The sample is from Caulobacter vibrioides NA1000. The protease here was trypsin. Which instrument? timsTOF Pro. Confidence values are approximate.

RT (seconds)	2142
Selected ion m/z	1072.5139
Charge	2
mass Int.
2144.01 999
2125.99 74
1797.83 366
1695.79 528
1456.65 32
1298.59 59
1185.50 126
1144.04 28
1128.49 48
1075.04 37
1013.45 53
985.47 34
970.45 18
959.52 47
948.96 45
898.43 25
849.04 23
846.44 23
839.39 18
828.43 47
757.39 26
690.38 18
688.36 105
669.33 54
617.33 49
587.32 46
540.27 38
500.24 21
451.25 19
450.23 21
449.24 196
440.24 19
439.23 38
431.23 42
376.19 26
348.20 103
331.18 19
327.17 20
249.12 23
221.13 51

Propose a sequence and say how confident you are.
1. TFVTPAASALGDDTQETYTR - 99%

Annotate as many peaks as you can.
a2 (221.13) | internal-PAAS (327.17) | b3 (348.20) | b4-H2O (431.23) | y3 (439.23) | b4 (449.24) | y4 (540.27) | b6 (617.33) | y5 (669.33) | b7 (688.36) | b8-H2O (757.39) | b9-H2O (828.43) | y16-H2O(2+) (839.39) | b9 (846.44) | y7 (898.43) | b10 (959.52) | y8 (1013.45) | y9 (1128.49) | y10 (1185.50) | y11 (1298.59) | y13 (1456.65) | y16 (1695.79) | parent (2144.01)

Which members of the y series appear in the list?
y3, y4, y5, y7, y8, y9, y10, y11, y13 and y16.

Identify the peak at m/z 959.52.
The ion at m/z 959.52 is b10, corresponding to the first 10 residues (TFVTPAASAL), charge 1+.